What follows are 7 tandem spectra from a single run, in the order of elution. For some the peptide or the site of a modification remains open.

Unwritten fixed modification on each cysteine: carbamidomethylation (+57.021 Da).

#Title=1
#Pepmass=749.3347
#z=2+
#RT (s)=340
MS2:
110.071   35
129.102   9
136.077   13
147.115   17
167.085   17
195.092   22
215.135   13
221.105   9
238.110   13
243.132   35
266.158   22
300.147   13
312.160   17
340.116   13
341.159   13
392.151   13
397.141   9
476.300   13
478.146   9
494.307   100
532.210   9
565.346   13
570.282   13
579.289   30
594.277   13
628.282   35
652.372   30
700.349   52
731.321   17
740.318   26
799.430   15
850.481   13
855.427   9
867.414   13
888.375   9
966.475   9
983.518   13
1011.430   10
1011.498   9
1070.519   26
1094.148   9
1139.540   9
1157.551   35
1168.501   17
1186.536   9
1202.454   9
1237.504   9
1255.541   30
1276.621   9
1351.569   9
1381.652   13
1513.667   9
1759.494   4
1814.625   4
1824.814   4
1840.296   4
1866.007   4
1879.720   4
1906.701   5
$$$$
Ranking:
#1 LESSDS[Phospho]FSAPLHK (0.70)
#2 LESS[Phospho]DSFSAPLHK (0.20)
Ions assigned, taking the likeliest candidate: y4 (494.307), precursor-H3PO4++ (700.349), imm H (110.071), b2 (243.132), y11++ (628.282), y11-H3PO4 (1157.551), y11-H3PO4++ (579.289), y6 (652.372), y11 (1255.541), precursor-H2O++ (740.318), y10-H3PO4 (1070.519), b3-H2O (312.160), y10 (1168.501), y1 (147.115), y4-H2O (476.300), a2 (215.135), y5 (565.346), y1-H2O (129.102), y11-H2O (1237.504), b12 (1351.569)

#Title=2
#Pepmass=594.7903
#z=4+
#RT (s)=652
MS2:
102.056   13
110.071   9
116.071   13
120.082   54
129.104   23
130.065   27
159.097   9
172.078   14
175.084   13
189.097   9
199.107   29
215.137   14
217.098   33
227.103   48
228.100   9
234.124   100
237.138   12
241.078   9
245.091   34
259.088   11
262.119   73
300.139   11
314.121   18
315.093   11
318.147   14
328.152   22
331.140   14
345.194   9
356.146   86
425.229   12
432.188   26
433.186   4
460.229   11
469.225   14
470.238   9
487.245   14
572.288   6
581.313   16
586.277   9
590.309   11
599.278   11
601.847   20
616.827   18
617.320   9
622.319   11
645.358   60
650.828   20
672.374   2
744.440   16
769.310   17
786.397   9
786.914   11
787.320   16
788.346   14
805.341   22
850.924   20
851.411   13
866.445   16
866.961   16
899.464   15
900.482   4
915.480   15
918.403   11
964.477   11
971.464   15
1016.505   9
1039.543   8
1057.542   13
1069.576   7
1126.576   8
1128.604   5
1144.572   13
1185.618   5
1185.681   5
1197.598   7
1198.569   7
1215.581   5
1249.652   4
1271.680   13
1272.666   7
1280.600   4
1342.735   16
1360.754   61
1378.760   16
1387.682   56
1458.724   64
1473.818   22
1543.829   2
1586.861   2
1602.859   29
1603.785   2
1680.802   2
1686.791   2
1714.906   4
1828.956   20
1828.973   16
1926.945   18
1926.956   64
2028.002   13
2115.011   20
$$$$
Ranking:
#1 NFSTPEEIASGTSGRPRS[Phospho]FKK (0.60)
#2 NFSTPEEIASGT[Phospho]SGRPRSFKK (0.20)
#3 NFSTPEEIASGTS[Phospho]GRPRSFKK (0.15)
Ions assigned, taking the likeliest candidate: a2 (234.124), int PEE (356.146), b2 (262.119), y13 (1458.724), y13-H3PO4 (1360.754), y12-H3PO4++ (645.358), y12 (1387.682), imm F (120.082), int PE (227.103), b2-NH3 (245.091), int TP (199.107), y15-H3PO4 (1602.859), b4-H2O (432.188), y1-H2O (129.104), b7 (805.341), int TPE (328.152), y14-H3PO4 (1473.818), y19 (2115.011), y11-H3PO4++ (601.847), y11++ (650.828), y15++ (850.924), y17 (1926.945), y16-H3PO4++ (866.445), y6-H3PO4 (744.440), y17-H3PO4 (1828.973), b7-H2O (787.320), b9-H2O (971.464), b3-H2O (331.140), int PEEI (469.225), y18 (2028.002), imm E (102.056), b8 (918.403), y10++ (622.319), y14++ (786.397)

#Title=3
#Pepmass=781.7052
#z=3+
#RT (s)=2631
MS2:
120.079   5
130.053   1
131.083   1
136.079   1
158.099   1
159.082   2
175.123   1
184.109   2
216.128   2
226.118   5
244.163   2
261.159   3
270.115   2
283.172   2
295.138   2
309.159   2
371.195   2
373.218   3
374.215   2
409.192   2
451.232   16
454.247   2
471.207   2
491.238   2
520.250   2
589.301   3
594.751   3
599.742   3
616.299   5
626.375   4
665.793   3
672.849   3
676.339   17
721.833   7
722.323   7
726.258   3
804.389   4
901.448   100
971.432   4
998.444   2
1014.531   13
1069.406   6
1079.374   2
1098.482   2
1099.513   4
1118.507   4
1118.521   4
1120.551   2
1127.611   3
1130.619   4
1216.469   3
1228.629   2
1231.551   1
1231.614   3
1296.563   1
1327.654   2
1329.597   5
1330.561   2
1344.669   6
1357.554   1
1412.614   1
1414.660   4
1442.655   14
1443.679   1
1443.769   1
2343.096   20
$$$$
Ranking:
#1 LS[Phospho]KSDDSGAQFLIPQSQSGAAR (0.40)
#2 LSKS[Phospho]DDSGAQFLIPQSQSGAAR (0.35)
#3 LSKSDDS[Phospho]GAQFLIPQSQSGAAR (0.10)
Ions assigned, taking the likeliest candidate: y9 (901.448), precursor (2343.096), y7 (676.339), y9++ (451.232), b13 (1442.655), y10 (1014.531), b13++ (721.833), b13-H3PO4 (1344.669), b10 (1069.406), b12-H3PO4++ (616.299), b12 (1329.597), imm F (120.079), int PQ (226.118), b11-H3PO4 (1118.507), b10-H3PO4 (971.432), y8 (804.389), a13 (1414.660), int FL (261.159), b11 (1216.469), b11-H2O++ (599.742), b13-H3PO4++ (672.849), y11 (1127.611), b6 (726.258), b12-H3PO4 (1231.614), y6 (589.301), y4 (374.215), b3 (409.192)

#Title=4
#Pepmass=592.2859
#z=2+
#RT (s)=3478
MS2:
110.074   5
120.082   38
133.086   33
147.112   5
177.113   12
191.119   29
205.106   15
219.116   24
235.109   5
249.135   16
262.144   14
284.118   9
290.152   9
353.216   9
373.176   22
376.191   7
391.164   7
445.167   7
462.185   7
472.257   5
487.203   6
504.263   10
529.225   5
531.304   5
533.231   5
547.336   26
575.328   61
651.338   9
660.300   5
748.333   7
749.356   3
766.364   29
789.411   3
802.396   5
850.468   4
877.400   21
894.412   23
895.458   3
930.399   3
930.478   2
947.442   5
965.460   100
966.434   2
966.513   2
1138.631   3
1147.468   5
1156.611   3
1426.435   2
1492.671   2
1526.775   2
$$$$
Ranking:
#1 AFAQDFLEDK (0.99)
Chemical formula: C54H78N12O18 | Calculated monoisotopic mass: 1182.5557 Da | Bonds covered: 7 of 9 | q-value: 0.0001
Ions assigned: y8 (965.460), imm F (120.082), a2 (191.119), y6 (766.364), b2 (219.116), y7 (894.412), y3-H2O (373.176), y7-NH3 (877.400), y2 (262.144), y4 (504.263), y5 (651.338), b3 (290.152), int DFL (376.191), int QDF (391.164), y1 (147.112), b5 (533.231), y8-H2O (947.442)

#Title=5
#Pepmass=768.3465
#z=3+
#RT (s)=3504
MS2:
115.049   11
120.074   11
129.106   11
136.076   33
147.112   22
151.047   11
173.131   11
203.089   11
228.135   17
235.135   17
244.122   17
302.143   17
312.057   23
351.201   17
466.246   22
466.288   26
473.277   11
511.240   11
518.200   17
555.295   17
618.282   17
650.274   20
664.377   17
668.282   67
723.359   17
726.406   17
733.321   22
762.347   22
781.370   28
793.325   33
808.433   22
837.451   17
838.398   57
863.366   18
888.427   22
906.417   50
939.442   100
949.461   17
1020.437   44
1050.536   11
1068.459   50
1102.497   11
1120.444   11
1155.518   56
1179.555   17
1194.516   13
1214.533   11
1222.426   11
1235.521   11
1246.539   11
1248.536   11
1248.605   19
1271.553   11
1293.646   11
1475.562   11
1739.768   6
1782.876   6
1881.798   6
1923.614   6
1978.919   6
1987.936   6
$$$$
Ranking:
#1 GSS[Phospho]PDRIINQSETGLDSDGFK (0.80)
#2 GS[Phospho]SPDRIINQSETGLDSDGFK (0.20)
Ions assigned, taking the likeliest candidate: y9 (939.442), y6 (668.282), y8 (838.398), y11 (1155.518), b8 (906.417), b9 (1020.437), b7 (793.325), y7 (781.370), b3 (312.057), y1 (147.112), b13++ (733.321), precursor-H2O+++ (762.347), b8-H3PO4 (808.433), y6-H2O (650.274), int IN (228.135), y3 (351.201), b11++ (618.282), b10-H3PO4 (1050.536), b11 (1235.521)

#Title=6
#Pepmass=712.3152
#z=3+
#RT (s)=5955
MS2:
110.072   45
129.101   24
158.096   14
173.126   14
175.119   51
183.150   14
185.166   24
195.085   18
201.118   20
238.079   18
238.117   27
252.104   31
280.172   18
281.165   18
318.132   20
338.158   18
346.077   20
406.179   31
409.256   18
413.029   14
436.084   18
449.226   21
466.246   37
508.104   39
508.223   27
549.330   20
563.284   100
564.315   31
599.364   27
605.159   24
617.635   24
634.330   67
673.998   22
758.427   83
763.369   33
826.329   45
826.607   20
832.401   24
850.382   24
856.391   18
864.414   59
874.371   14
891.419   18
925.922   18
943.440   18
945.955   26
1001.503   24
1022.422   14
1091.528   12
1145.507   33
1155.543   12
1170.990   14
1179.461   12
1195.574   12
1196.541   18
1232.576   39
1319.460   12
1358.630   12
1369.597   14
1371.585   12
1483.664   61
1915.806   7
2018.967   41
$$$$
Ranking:
#1 VSS[Phospho]ANLGGHSSGHTEAPGFSR (0.75)
#2 VS[Phospho]SANLGGHSSGHTEAPGFSR (0.25)
Ions assigned, taking the likeliest candidate: y5 (563.284), y6 (634.330), y15 (1483.664), y8 (864.414), y1 (175.119), imm H (110.072), y12 (1232.576), y4 (466.246), y7 (763.369), y18++ (891.419), y19-H3PO4++ (925.922)

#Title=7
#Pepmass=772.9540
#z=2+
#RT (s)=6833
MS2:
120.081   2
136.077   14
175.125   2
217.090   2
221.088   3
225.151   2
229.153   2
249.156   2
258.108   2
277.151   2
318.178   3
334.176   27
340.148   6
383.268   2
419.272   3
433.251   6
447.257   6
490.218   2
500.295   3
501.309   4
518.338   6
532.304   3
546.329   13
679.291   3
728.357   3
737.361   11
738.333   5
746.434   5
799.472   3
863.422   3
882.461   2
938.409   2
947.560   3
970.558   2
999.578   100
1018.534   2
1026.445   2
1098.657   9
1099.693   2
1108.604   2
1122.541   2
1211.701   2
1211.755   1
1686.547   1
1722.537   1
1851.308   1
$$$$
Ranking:
#1 IGYLVPGVTLTLGGGK (0.90)
Chemical formula: C72H121N17O20 | Calculated monoisotopic mass: 1543.8974 Da | Bonds covered: 6 of 15 | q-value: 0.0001
Ions assigned: y11 (999.578), b3 (334.176), imm Y (136.077), b5 (546.329), y12 (1098.657), b4 (447.257), y8 (746.434), y4 (318.178), y11++ (500.295), y6 (532.304), b8 (799.472), y13 (1211.755)

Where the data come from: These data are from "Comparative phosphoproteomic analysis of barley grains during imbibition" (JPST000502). Experimental condition: organism: Hordeum vulgare; strain: Golden Promise; material: embryo; extract: phosphopeptide enrichment (HAMMOC, titania). The peptides result from digestion with trypsin. Instrument: TripleTOF 5600.